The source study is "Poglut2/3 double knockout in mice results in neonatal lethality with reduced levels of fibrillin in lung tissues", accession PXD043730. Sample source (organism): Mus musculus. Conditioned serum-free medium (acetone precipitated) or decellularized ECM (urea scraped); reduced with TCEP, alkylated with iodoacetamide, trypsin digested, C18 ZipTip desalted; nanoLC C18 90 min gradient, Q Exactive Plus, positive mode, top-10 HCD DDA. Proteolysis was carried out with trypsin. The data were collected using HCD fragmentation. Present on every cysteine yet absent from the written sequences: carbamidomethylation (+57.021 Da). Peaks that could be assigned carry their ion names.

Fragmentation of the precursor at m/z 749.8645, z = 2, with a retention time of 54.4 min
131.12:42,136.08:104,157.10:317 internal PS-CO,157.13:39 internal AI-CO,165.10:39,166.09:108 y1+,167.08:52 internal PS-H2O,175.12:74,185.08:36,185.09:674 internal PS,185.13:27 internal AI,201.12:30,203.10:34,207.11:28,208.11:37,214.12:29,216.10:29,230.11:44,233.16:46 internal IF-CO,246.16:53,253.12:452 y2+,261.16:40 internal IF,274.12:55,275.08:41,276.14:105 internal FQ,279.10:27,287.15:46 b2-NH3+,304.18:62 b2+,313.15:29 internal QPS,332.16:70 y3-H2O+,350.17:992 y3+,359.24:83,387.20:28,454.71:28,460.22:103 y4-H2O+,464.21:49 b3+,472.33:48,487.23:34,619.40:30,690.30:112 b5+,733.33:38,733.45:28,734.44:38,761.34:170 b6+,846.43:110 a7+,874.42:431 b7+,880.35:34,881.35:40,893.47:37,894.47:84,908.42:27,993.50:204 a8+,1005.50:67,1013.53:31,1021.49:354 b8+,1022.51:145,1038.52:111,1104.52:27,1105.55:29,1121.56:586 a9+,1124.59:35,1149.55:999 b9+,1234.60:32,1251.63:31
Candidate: FRCPEAIFQPSF
Est. probability: 50%
Not ruled out: FRCPEALFQPSF (prob. 50%)
These differ only by I and L, which have the same mass.
Precursor neutral mass: 1497.714 Da